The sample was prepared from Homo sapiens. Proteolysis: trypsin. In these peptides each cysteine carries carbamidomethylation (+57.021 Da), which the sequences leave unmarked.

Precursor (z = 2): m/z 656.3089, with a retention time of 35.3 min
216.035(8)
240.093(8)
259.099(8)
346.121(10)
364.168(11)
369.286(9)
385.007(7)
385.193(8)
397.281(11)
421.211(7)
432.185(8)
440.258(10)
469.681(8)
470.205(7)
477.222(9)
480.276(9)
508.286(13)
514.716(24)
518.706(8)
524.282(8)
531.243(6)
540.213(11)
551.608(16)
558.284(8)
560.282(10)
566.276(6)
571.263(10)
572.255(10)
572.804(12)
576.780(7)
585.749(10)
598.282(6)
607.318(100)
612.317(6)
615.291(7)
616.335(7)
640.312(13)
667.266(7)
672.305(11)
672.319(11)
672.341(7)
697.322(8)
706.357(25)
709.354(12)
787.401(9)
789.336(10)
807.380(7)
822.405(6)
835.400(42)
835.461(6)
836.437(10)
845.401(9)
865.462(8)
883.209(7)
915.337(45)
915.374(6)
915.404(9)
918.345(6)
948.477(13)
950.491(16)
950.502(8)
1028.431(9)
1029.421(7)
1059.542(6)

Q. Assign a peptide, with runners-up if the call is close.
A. GILLY(ph)GPPGCGK
Probability correct: 0.90

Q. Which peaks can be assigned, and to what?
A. precursor-H3PO4(2+) 607.318; y8 915.337; y9(2+) 514.716; b5 640.312; b9 948.477; y3 364.168; b4 397.281; y7 672.319; y10(2+) 571.263; a4 369.286; y9 1028.431; b6 697.322; internal LLY(ph) 470.205; y6 615.291; a5 612.317